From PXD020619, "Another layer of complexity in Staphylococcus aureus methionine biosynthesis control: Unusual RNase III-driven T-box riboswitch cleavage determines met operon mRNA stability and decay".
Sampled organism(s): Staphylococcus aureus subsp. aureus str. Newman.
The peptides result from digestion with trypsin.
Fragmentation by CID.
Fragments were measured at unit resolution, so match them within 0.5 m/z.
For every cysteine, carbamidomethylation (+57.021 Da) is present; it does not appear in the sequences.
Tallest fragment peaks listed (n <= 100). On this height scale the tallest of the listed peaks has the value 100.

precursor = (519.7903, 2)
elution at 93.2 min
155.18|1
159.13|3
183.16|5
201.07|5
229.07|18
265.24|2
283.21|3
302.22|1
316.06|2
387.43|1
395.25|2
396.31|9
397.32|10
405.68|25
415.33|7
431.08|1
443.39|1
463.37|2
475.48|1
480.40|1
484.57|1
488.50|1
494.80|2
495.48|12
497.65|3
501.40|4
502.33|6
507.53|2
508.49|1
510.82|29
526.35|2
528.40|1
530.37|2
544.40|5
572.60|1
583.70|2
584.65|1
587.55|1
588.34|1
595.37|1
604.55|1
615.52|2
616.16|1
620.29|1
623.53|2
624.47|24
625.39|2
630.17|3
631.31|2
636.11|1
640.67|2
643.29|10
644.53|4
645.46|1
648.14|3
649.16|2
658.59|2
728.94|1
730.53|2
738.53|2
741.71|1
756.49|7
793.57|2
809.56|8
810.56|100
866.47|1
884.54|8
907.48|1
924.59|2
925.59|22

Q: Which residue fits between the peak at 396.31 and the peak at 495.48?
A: The peaks are 99.17 apart, matching valine (V) with residue mass 99.07.

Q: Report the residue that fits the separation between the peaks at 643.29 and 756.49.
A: The gap is 113.20, which matches leucine or isoleucine (L/I), residue mass 113.08.

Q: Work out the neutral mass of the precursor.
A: 1037.566 Da, which is the difference m/z − 1.00728 multiplied by 2.

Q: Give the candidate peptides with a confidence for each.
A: IDWEVLQK(+8) - confident

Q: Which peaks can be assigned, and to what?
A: 159.13 [immonium W], 201.07 [a2], 229.07 [b2], 283.21 [y2], 396.31 [y3], 397.32 [b3-H2O], 405.68 [y6++], 415.33 [b3], 495.48 [y4], 510.82 [precursor-H2O++], 544.40 [b4], 624.47 [y5], 643.29 [b5], 756.49 [b6], 793.57 [y6-NH3], 810.56 [y6], 884.54 [b7], 925.59 [y7]